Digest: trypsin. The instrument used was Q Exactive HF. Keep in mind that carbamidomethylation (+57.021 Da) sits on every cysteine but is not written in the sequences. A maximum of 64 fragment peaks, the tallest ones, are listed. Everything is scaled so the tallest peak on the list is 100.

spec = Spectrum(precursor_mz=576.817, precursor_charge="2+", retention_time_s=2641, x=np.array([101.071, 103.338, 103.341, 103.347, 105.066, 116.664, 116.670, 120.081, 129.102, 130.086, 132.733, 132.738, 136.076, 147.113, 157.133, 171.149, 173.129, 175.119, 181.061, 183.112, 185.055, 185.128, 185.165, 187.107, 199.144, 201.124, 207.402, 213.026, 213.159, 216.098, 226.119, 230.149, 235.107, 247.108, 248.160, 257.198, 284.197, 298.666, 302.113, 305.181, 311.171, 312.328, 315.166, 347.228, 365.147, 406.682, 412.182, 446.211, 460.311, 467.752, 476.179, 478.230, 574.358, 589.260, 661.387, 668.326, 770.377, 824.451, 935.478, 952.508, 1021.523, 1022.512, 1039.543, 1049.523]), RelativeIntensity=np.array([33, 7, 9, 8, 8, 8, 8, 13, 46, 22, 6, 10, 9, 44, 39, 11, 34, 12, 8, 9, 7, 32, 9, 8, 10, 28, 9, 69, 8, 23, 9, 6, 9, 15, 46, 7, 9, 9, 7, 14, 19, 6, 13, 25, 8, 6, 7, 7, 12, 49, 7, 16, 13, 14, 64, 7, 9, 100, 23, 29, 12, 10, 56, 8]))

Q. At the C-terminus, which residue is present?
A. K, that is, lysine.

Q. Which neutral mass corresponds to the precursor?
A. In daltons, 1151.619, from (m/z − 1.00728) × 2.

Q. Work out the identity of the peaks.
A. {"y1 +K": 147.113, "y2 +T": 248.160, "y3 +V": 347.228, "y4 +I": 460.311, "y5 +N": 574.358, "y6 +S": 661.387, "y7 +Y": 824.451, "y8 +Q": 952.508, "y9 +S": 1039.543, "b2 +LS": 201.124, "y1-H2O": 129.102, "y1-NH3": 130.086, "y2-H2O": 230.149, "y8-NH3": 935.478, "y8-H2O++": 467.752, "y9-H2O": 1021.523, "y9-NH3": 1022.512, "b2-H2O": 183.112, "b3-H2O": 311.171, "a2": 173.129, "int IV-CO": 185.165, "int IV": 213.159, "int SQ": 216.098, "int SNI": 315.166, "int YSN": 365.147, "int YSNI": 478.230, "immonium Q": 101.071, "immonium Y": 136.076}

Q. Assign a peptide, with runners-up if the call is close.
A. LSQYSNIVTK
Estimated probability: 99%

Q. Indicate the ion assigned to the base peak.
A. The signal at m/z 824.451 corresponds to y7, namely the last 7 residues (YSNIVTK), charge 1+.